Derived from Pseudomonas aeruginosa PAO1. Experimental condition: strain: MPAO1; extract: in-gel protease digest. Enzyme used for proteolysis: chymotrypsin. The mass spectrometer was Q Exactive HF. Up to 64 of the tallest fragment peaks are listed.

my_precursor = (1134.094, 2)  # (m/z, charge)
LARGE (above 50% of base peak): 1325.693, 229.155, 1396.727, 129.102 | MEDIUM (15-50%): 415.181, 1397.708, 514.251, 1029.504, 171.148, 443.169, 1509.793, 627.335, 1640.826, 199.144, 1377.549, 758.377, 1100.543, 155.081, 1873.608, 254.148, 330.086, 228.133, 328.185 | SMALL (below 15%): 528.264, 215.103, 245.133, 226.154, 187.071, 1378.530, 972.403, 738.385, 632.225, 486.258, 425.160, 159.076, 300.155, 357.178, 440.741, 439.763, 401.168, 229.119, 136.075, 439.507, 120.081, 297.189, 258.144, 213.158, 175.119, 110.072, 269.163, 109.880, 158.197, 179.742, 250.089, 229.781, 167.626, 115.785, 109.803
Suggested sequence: ADLDVIMIAPKAPGHTVRSEF, confident, 99%
Molecular formula: C101H163N27O30S; Calculated monoisotopic mass: 2266.1780 Da; Matched intensity: 50%; Cleavages seen: 11 of 20; Source protein: Ketol-acid reductoisomerase (NADP(+)) (ilvC, Q9HVA2); Protein positions: 120-140; Organism: Pseudomonas aeruginosa; Residues whose order the peaks leave open: A1-D2, P10-K11, P13-H15, T16-F21
Peaks accounted for:
* 110.072 = Imm-H
* 120.081 = Imm-F
* 155.081 = internal-PG
* 159.076 = a2+
* 187.071 = b2+
* 213.158 = internal-VI
* 215.103 = internal-DV
* 226.154 = internal-PK
* 229.119 = internal-DL
* 245.133 = internal-IM
* 297.189 = internal-APK
* 300.155 = b3+
* 328.185 = internal-LDV
* 415.181 = b4+
* 486.258 = a5+
* 514.251 = b5+
* 627.335 = b6+
* 738.385 = y6+
* 758.377 = b7+
* 1029.504 = y9+
* 1100.543 = y10+
* 1325.693 = y12+
* 1396.727 = y13+
* 1509.793 = y14+